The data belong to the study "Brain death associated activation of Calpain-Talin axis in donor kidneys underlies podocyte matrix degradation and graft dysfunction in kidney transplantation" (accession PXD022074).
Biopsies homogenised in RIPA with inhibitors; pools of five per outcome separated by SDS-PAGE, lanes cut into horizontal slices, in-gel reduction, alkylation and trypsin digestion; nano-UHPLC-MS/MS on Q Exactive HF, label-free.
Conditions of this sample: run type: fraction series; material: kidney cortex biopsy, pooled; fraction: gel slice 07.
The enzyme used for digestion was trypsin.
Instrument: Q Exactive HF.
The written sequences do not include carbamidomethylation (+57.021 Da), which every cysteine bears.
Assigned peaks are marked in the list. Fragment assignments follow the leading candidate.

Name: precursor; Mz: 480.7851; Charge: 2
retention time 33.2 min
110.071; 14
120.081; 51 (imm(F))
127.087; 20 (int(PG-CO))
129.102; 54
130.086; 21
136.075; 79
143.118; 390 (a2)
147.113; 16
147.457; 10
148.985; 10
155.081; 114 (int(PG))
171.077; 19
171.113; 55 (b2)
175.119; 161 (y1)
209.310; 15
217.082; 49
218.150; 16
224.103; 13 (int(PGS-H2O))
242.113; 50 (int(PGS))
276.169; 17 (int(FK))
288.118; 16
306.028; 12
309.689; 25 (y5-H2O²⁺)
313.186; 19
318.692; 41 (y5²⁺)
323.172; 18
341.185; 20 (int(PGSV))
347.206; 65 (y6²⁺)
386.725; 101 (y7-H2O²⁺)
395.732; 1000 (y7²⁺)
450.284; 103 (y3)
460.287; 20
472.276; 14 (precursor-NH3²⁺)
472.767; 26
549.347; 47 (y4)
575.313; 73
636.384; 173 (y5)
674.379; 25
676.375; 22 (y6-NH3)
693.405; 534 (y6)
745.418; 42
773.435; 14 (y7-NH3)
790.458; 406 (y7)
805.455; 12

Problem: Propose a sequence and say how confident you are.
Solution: GIPGSVFKR
Conf.: 99%

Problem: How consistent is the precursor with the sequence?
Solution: The calculated m/z equals 480.7849; accordingly, the error equals +0.4 ppm.

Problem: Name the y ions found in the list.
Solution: y1, y3, y4, y5, y6 and y7.

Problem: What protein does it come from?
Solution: Glycine dehydrogenase (decarboxylating), mitochondrial (GLDC, P23378), residues 507 to 515.